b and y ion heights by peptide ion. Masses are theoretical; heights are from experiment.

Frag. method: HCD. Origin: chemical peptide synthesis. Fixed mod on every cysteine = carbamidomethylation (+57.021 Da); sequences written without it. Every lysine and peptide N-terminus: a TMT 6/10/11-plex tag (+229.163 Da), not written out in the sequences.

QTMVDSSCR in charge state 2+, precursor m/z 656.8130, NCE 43
175.119  53 "y1+"
255.110  2 "y4++"
335.150  6 "y2+"
358.229  34 "b1+"
422.182  6 "y3+"
459.276  28 "b2+"
509.214  100 "y4+"
590.317  38 "b3+"
624.241  6 "y5+"
689.385  13 "b4+"
723.309  4 "y6+"
804.412  36 "b5+"
854.349  10 "y7+"
891.444  6 "b6+"
955.397  13 "y8+"
978.476  3 "b7+"
1138.507  7 "b8+"

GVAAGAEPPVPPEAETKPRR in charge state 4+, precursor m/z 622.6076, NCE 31
175.119  6 "y1+"
386.260  3 "b2+"
438.256  2 "y9+++"
457.297  6 "b3+"
470.607  22 "y10+++"
528.334  9 "b4+"
535.981  6 "y12+++"
543.833  2 "y7++"
568.332  100 "y13+++"
585.356  29 "b5+"
608.354  1 "y8++"
656.393  36 "b6+"
656.880  7 "y9++"
705.407  60 "y10++"
754.941  7 "y11++"
785.435  89 "b7+"
803.467  57 "y12++"
851.994  57 "y13++"
916.515  2 "y14++"
1078.609  4 "b10+"

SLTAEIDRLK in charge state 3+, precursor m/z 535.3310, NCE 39
317.202  18 "b1+"
323.234  100 "y3++"
376.276  56 "y1+"
380.748  4 "y4++"
430.286  14 "b2+"
437.290  61 "y5++"
489.360  43 "y2+"
501.811  3 "y6++"
531.334  25 "b3+"
537.329  9 "y7++"
558.317  31 "b8++"
587.853  15 "y8++"
602.371  31 "b4+"
614.859  5 "b9++"
644.395  15 "y9++"
645.461  3 "y3+"
731.414  60 "b5+"
844.498  6 "b6+"
959.525  16 "b7+"
1002.615  1 "y6+"
1073.652  2 "y7+"
1174.699  2 "y8+"

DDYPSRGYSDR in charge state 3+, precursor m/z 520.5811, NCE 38
175.119  73 "y1+"
290.146  1 "y2+"
345.197  13 "b1+"
377.178  6 "y3+"
460.224  95 "b2+"
469.228  10 "y8++"
482.240  8 "b6++"
510.751  3 "b7++"
540.241  4 "y4+"
550.760  100 "y9++"
592.283  4 "b8++"
597.263  26 "y5+"
608.273  15 "y10++"
623.287  31 "b3+"
635.799  4 "b9++"
693.312  39 "b10++"
807.372  2 "b5+"

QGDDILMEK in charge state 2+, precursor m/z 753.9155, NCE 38
358.229  20 "b1+"
376.276  100 "y1+"
415.250  7 "b2+"
505.318  18 "y2+"
530.277  25 "b3+"
636.359  20 "y3+"
645.304  59 "b4+"
749.443  17 "y4+"
758.388  20 "b5+"
862.527  13 "y5+"
871.472  66 "b6+"
977.554  11 "y6+"
1002.513  7 "b7+"
1131.555  10 "b8+"
1149.602  10 "y8+"